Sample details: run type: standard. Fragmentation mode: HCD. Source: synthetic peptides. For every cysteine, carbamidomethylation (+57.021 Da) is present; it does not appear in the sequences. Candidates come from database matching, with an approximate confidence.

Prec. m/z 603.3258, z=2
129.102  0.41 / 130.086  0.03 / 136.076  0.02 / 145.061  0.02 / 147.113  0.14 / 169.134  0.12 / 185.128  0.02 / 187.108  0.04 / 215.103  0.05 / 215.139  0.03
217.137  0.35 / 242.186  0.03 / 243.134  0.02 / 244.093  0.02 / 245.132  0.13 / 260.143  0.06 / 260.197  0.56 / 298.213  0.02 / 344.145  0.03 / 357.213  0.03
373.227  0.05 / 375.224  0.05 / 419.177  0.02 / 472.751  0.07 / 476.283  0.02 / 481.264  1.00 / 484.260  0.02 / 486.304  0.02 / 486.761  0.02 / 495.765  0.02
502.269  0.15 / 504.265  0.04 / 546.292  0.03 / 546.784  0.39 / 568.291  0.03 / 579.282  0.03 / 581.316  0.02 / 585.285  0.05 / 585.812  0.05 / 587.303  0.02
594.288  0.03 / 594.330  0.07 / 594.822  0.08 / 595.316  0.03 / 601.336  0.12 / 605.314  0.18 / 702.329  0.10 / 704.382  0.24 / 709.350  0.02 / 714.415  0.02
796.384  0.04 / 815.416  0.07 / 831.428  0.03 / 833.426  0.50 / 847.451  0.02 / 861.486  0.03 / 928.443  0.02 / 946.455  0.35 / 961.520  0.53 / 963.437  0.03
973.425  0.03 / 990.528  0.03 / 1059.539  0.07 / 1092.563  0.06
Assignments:
| m/z | ion |
|---|---|
| 147.113 | y(1) |
| 260.197 | y(2) |
| 375.224 | y(3) |
| 504.265 | y(4) |
| 605.314 | y(5) |
| 704.382 | y(6) |
| 833.426 | y(7) |
| 961.520 | y(8) |
| 481.264 | y(8) 2+ |
| 1092.563 | y(9) |
| 546.784 | y(9) 2+ |
| 245.132 | b(2) |
| 373.227 | b(3) |
| 502.269 | b(4) |
| 601.336 | b(5) |
| 831.428 | b(7) |
| 946.455 | b(8) |
| 1059.539 | b(9) |
| 129.102 | y(1)-H2O |
| 130.086 | y(1)-NH3 |
| 242.186 | y(2)-H2O |
| 357.213 | y(3)-H2O |
| 587.303 | y(5)-H2O |
| 815.416 | y(7)-H2O |
| 472.751 | y(8)-NH3 2+ |
| 484.260 | b(4)-H2O |
| 928.443 | b(8)-H2O |
| 217.137 | a(2) |
| 260.143 | int. MK |
Rank 1: LMKEVTEDLK
ID confidence: very strong
Modifications: none
Precursor mass error: -0.2 ppm
Matched intensity: 83%
Cleavages seen: 9 of 9
Observed mass: 1204.637 Da